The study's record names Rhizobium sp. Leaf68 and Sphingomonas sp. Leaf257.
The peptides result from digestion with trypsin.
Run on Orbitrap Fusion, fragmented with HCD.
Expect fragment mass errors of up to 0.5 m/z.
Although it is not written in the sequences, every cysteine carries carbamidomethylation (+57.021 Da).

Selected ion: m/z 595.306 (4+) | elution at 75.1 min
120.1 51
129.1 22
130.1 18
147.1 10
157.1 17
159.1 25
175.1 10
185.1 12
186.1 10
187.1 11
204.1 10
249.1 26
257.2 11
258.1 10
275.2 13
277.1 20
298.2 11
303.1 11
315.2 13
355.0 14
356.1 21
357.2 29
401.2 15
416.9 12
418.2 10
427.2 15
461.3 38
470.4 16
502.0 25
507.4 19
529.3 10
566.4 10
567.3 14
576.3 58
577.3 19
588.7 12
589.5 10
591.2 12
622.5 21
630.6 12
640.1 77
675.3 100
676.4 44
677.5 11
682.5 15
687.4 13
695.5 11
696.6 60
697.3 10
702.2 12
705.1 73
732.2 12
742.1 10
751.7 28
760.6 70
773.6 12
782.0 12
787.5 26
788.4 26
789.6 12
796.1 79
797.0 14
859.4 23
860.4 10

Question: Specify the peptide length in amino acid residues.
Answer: The peptide has 20 residues.

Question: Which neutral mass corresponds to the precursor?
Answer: 2377.195 Da = 4 × (m/z − 1.00728).

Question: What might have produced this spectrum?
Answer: FEDGKTVTREDIQAIVDWQK
How sure: near certain

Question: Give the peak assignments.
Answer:
120.1	imm. F
129.1	y1-H2O
147.1	y1
159.1	imm. W
249.1	a2
275.2	y2
277.1	b2
461.3	y3
576.3	y4
640.1	b11²⁺ or b17³⁺
675.3	y5
676.4	y5 13C
696.6	b12²⁺
760.6	b13²⁺
788.4	y6
789.6	y6 13C
796.1	b14²⁺
859.4	y7

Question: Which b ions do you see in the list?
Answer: b2, b12, b13 and b14.

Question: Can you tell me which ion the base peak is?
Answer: The peak at m/z 675.3 is assigned to y5, which represents the last 5 residues (VDWQK), charge 1+.

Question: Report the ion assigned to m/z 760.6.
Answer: The ion at m/z 760.6 is b13²⁺, corresponding to the first 13 residues (FEDGKTVTREDIQ), charge 2+.

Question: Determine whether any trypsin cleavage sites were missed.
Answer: It contains 2, located after K5 and R9.